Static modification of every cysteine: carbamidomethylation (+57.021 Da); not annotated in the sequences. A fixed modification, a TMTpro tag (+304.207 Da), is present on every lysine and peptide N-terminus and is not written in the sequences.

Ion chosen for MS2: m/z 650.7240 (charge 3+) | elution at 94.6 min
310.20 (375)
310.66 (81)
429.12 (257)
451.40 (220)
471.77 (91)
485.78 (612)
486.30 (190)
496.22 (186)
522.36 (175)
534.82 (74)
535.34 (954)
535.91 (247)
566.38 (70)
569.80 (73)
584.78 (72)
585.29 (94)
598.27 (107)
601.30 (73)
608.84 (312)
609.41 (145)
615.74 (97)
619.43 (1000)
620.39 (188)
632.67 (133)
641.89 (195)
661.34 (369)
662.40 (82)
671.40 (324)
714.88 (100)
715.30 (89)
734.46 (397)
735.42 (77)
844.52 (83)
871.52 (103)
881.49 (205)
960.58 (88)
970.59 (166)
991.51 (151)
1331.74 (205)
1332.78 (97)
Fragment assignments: y3^2 = 310.20, y1 = 451.40, b7^2 = 485.78, y2 = 522.36, b8^2 = 535.34, y3-18 = 601.30, b9^2 = 608.84, y3 = 619.43, y3 isotope = 620.39, b4 = 661.34, b4 isotope = 662.40, b11^2 = 714.88, y4 = 734.46, y4 isotope = 735.42, b6 = 871.52, y5 = 881.49, b7 = 970.59, b10 = 1331.74, b10 isotope = 1332.78
What it could be: {"DAGIPLVVFDPAK": "almost certain"}
Calculated mass: 1949.1483 Da | Mass error: +1.0 ppm | Share of listed intensity explained: 67% | Bond coverage: 8 of 12 | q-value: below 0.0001 | Order not shown by the fragments: D1-I4, P5-L6

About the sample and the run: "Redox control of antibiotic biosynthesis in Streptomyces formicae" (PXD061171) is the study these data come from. Sample from Streptomyces formicae. Sample details: material: whole-cell biomass; medium: SFM agar; time: 5 days growth. Protein digestion was performed with trypsin. Peptides were fragmented with CID and the spectra were recorded on Orbitrap Eclipse. Fragments were measured at unit resolution, so match them within 0.5 m/z.